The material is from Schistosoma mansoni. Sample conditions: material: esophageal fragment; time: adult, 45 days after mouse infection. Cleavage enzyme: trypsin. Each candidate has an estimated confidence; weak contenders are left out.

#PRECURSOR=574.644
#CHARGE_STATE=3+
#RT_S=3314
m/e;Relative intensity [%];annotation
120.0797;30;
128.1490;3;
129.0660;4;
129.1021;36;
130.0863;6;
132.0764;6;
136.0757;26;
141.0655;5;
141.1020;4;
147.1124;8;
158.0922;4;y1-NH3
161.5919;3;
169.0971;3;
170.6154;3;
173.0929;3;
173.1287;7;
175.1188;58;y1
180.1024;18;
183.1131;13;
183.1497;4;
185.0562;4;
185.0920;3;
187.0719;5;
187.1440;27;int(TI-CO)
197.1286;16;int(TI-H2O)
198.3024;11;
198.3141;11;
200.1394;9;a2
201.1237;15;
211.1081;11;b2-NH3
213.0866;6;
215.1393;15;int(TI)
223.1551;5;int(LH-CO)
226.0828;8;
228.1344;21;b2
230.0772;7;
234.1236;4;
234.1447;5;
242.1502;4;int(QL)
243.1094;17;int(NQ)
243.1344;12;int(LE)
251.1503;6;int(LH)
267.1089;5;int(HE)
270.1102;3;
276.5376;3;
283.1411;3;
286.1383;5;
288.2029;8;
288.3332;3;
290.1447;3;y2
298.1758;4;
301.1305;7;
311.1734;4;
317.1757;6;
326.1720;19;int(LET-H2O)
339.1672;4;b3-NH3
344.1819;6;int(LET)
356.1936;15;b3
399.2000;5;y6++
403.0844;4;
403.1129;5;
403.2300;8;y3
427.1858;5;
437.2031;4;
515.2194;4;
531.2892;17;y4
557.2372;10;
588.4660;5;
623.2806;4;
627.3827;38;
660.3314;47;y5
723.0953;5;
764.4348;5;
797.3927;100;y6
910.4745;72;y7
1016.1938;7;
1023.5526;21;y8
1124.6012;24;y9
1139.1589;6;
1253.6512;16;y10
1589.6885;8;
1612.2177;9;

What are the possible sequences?
INQLETILHEQIDR (99%)

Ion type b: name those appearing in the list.
b2 and b3.

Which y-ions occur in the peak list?
y1, y2, y3, y4, y5, y6, y7, y8, y9 and y10.